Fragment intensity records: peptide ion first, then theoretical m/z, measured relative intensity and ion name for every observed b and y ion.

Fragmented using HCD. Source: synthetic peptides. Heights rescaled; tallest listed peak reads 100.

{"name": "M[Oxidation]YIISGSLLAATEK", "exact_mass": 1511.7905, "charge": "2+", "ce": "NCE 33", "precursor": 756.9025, "mz_values": [147.113, 276.155, 311.106, 377.203, 424.190, 448.240, 519.277, 537.274, 632.361, 683.385, 745.445, 832.477, 889.499, 976.531, 1089.615, 1202.699, 1365.762], "intensity_values": [3, 2, 48, 9, 100, 12, 14, 4, 8, 2, 3, 5, 20, 53, 60, 21, 2], "annotation": ["y1+", "y2+", "b2+", "y3+", "b3+", "y4+", "y5+", "b4+", "y6+", "y13++", "y7+", "y8+", "y9+", "y10+", "y11+", "y12+", "y13+"]}

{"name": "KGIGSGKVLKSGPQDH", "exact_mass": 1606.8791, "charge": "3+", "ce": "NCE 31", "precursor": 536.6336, "mz_values": [156.077, 186.124, 271.104, 299.208, 364.227, 384.685, 420.769, 441.227, 443.261, 484.816, 490.762, 496.215, 500.283, 528.332, 553.237, 554.809, 556.843, 583.320, 626.836, 628.378, 640.269, 655.347, 669.399, 711.889, 726.912, 740.399, 768.363, 840.530, 881.448, 980.516], "intensity_values": [100, 9, 17, 8, 6, 11, 9, 9, 3, 30, 7, 13, 5, 11, 23, 3, 5, 6, 5, 15, 67, 43, 8, 14, 44, 84, 28, 21, 15, 5], "annotation": ["y1+", "b2+", "y2+", "b3+", "b8++", "y7++", "b9++", "y8++", "b5+", "b10++", "y9++", "y4+", "b6+", "b11++", "y5+", "y10++", "b12++", "y11++", "y12++", "b7+", "y6+", "y13++", "b14++", "y14++", "b15++", "y15++", "y7+", "b9+", "y8+", "y9+"]}

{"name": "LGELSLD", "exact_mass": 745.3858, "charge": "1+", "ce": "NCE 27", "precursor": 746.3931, "mz_values": [134.045, 171.113, 247.129, 300.155, 334.161, 413.239, 447.245, 500.271, 576.288, 613.356, 633.309], "intensity_values": [4, 8, 13, 100, 17, 85, 26, 96, 8, 91, 6], "annotation": ["y1+", "b2+", "y2+", "b3+", "y3+", "b4+", "y4+", "b5+", "y5+", "b6+", "y6+"]}

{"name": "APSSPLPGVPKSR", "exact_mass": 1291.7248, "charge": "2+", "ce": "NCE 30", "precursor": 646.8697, "mz_values": [169.097, 175.119, 256.129, 343.161, 370.724, 427.266, 440.214, 475.793, 487.299, 519.309, 553.298, 562.825, 611.351, 643.389, 740.441, 806.441, 853.525, 950.578, 1037.610, 1124.642], "intensity_values": [13, 8, 6, 16, 23, 1, 4, 16, 29, 15, 14, 5, 28, 7, 100, 6, 10, 74, 12, 26], "annotation": ["b2+", "y1+", "b3+", "b4+", "y7++", "y8++", "b5+", "y9++", "y4+", "y10++", "b6+", "y11++", "y12++", "y6+", "y7+", "b9+", "y8+", "y9+", "y10+", "y11+"]}

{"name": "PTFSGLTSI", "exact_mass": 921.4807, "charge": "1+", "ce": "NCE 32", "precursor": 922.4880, "mz_values": [199.108, 219.134, 320.182, 346.176, 433.208, 490.230, 577.319, 603.314, 704.361, 724.388, 791.393], "intensity_values": [86, 17, 18, 54, 63, 81, 10, 100, 49, 18, 26], "annotation": ["b2+", "y2+", "y3+", "b3+", "b4+", "b5+", "y6+", "b6+", "b7+", "y7+", "b8+"]}